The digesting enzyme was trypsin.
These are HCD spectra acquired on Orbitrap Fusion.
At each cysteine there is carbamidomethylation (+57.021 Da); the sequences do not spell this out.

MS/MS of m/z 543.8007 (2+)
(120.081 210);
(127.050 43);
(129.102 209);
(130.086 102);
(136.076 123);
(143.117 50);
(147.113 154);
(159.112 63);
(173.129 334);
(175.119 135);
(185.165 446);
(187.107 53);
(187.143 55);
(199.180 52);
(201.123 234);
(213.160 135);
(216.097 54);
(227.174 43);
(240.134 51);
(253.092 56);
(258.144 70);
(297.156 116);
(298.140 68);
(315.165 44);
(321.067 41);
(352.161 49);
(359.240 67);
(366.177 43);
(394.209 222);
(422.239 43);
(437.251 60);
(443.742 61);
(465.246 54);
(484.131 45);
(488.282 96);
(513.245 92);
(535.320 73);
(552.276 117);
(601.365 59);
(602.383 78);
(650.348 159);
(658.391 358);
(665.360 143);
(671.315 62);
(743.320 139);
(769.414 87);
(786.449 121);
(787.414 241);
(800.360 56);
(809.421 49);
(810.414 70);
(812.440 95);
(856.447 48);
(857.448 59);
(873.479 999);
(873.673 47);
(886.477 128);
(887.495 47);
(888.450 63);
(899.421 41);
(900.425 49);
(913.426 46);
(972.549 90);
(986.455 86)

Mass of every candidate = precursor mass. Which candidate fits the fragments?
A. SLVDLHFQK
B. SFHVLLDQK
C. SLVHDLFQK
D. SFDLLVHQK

C: SLVHDLFQK. In terms of matched b and y ions, the counts are 9 for A, 2 for B, 12 for C and 2 for D.

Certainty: very high, 99%
Matched peaks: {"147.113": "y1+ +K", "422.239": "y3+ +FQ", "535.320": "y4+ +L", "650.348": "y5+ +D", "787.414": "y6+ +H", "394.209": "y6++", "886.477": "y7+ +V", "443.742": "y7++", "201.123": "b2+ +SL", "437.251": "b4+ +VH", "552.276": "b5+ +D", "665.360": "b6+ +L", "129.102": "y1-H2O+", "130.086": "y1-NH3+", "258.144": "y2-NH3+", "173.129": "a2+", "352.161": "VHD internal", "366.177": "HDL internal", "465.246": "LVHD internal", "513.245": "HDLF internal", "120.081": "imm(F)"}
Probable second peptide in the scan: LVSQGLEALR, 2+, precursor 543.32. Ions: y1+ 175.119, b2+ 213.160, y3+ 359.240, y4+ 488.282, y5+ 601.365, y6+ 658.391, y7+ 786.449, y8+ 873.479, y9+ 972.549